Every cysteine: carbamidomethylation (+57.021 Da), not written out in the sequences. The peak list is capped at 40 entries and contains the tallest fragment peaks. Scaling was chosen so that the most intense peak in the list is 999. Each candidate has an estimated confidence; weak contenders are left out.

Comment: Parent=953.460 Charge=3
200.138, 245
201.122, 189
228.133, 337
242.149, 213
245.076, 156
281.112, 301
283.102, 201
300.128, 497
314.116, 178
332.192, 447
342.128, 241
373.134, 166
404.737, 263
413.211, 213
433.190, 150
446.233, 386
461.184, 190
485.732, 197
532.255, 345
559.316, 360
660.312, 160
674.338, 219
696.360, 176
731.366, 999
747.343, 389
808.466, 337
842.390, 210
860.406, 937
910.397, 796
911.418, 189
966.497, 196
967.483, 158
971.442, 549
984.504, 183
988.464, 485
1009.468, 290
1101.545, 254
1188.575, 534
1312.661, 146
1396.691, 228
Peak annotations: 200.138 is internal IN-CO, 201.122 is internal LS, 228.133 is internal IN, 242.149 is internal QL, 245.076 is internal DE, 283.102 is b3-NH3, 300.128 is b3, 332.192 is y3, 373.134 is internal EQD, 413.211 is b4, 446.233 is y4, 485.732 is y9-H2O^2+, 559.316 is y5, 674.338 is y6, 696.360 is b7-H2O, 731.366 is y7, 842.390 is y8-H2O, 860.406 is y8, 966.497 is b10-H2O, 967.483 is b10-NH3, 971.442 is y9-NH3, 984.504 is b10, 988.464 is y9, 1101.545 is y10, 1188.575 is y11
Peptide: NGQLSTINGVAEQDELSLQEGDLNGQK as its M+1 isotope
P(correct): 75%
Not ruled out: NGQLSTINGVAEQ[Deamidated]DELSLQEGDLNGQK (prob. 15%)
The 1 Da shift has two readings: isotope or deamidation.
Source protein: A-kinase anchor protein 12 (AKAP12, Q02952) | Protein positions: 59-85 | Organism: Homo sapiens | Observed mass: 2857.358 Da (M+1 peak)

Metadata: The sample is from Homo sapiens. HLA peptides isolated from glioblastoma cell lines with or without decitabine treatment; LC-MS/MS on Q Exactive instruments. Recorded for this sample: material: glioblastoma cell line cells. Fragmentation by HCD.